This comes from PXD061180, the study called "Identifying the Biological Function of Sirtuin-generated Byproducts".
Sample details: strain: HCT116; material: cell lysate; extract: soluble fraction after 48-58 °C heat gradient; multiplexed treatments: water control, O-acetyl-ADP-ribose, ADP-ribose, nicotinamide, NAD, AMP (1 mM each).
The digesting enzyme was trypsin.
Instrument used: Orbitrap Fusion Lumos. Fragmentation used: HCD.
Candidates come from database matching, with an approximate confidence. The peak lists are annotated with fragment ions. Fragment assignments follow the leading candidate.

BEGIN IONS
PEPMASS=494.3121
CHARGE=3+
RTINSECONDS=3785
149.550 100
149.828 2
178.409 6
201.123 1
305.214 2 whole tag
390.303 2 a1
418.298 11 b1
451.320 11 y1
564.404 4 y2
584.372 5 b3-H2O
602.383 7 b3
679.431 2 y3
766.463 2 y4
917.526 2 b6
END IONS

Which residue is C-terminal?
Residue: lysine (K).

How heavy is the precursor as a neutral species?
1479.914 Da, the result of (m/z minus 1.00728) times 3.

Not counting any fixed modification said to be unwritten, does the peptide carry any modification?
Yes. To report: a TMTpro tag on the N-terminus and a TMTpro tag on K8.

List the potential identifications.
[+304.2071]-IPSISDLK[+304.2071] (confident)